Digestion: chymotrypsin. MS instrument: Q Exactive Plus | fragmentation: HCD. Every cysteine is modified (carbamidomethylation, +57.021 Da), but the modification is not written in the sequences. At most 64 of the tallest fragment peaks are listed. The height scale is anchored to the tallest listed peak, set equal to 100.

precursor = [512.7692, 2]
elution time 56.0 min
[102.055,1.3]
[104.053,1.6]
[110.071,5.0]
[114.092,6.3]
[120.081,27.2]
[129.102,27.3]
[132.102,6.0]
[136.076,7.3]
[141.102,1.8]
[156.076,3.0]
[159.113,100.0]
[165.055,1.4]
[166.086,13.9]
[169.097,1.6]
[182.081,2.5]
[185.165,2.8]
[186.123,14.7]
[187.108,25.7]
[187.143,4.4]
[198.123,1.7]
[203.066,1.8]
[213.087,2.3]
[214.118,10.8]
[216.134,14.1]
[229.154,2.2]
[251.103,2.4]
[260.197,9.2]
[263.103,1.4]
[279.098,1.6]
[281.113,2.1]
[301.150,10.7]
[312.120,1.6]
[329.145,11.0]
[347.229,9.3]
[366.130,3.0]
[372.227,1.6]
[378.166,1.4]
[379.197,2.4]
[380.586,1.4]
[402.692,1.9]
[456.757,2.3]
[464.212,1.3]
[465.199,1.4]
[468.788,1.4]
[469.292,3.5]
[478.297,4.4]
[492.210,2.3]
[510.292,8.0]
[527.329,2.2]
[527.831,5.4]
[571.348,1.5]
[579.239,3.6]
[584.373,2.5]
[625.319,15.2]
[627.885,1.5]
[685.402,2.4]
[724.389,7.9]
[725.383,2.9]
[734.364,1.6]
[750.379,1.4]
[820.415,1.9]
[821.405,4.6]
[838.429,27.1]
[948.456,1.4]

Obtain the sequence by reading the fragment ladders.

The uncharged mass of the precursor at m/z 512.7692 (2+) is 1023.524 Da.

y ladder, starting at 19.018 for water plus a proton, read from the C-terminus:
y1 132.102: +113.084 = L/I
y2 260.197: +128.095 = K
y3 347.229: +87.032 = S
y4 510.292: +163.063 = Y
y5 625.319: +115.027 = D
y6 724.389: +99.070 = V
y7 838.429: +114.040 = N
Subtract the last y ion from the whole peptide (MH+): 186.10 = a gap that could be S + V

b ladder, read from the N-terminal end, beginning with a proton (1.007):
b2 187.108: +186.101 = a gap that could be S + V
b3 301.150: +114.042 = N

Putting the steps together: [gap 186.101]NVDYSKL. This is not a full sequence. L stands for leucine or isoleucine, which have the same mass.

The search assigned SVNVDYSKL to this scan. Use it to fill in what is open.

186.101 = SV (calculated 186.100)
Total: 1023.524 Da calculated, 1023.524 Da from the precursor.

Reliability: 0.99
Fragment assignments:
m/z 114.092: y1-H2O
m/z 132.102: y1
m/z 136.076: imm(Y)
m/z 159.113: a2
m/z 169.097: b2-H2O
m/z 186.123: int. VN-CO
m/z 187.108: b2
m/z 198.123: int. SK-H2O
m/z 214.118: int. VN
m/z 216.134: int. SK
m/z 251.103: int. YS
m/z 260.197: y2
m/z 279.098: int. DY
m/z 301.150: b3
m/z 329.145: int. NVD
m/z 347.229: y3
m/z 366.130: int. DYS
m/z 378.166: int. VDY
m/z 379.197: int. YSK
m/z 465.199: int. VDYS
m/z 492.210: int. NVDY
m/z 510.292: y4
m/z 625.319: y5
m/z 724.389: y6
m/z 820.415: y7-H2O
m/z 821.405: y7-NH3
m/z 838.429: y7